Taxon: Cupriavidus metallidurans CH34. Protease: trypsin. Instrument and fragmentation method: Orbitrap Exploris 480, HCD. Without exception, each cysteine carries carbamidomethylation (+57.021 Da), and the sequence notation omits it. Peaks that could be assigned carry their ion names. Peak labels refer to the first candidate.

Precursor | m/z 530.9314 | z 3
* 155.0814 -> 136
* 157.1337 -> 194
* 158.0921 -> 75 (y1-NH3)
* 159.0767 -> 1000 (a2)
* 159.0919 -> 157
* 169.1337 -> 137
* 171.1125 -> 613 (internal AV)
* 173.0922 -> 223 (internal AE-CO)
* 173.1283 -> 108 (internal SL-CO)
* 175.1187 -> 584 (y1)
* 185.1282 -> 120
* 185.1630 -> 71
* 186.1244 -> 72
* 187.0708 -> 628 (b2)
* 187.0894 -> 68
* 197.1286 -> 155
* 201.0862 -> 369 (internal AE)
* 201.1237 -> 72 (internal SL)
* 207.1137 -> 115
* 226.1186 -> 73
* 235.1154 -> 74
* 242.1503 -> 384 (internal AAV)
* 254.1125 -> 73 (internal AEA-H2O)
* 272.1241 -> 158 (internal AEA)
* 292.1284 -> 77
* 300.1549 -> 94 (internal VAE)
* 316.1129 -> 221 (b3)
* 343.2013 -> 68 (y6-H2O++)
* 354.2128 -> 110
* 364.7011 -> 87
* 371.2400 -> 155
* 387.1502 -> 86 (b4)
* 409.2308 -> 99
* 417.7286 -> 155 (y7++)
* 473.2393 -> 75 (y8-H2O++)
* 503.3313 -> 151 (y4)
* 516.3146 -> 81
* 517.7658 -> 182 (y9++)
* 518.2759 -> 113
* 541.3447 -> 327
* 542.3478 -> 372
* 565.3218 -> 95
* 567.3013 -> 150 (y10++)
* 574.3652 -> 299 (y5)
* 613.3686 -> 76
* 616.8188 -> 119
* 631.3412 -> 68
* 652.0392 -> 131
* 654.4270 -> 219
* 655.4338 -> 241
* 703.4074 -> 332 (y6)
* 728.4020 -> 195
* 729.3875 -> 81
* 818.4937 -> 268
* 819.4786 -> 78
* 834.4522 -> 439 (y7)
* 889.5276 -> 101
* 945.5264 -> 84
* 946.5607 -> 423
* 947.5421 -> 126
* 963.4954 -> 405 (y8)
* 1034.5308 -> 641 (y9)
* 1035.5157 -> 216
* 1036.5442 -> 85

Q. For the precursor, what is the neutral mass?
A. A neutral mass of 1589.772 Da follows from (m/z − 1.00728) × 3.

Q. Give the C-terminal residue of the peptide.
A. Arginine [R].

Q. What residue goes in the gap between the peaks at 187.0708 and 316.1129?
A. That is a gap of 129.0421, so it matches glutamate (E) (residue mass 129.0426).

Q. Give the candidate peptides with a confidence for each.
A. DAEAAVAEMEASLKR (prob. 99%)

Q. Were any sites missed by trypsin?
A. 1 missed: after K14.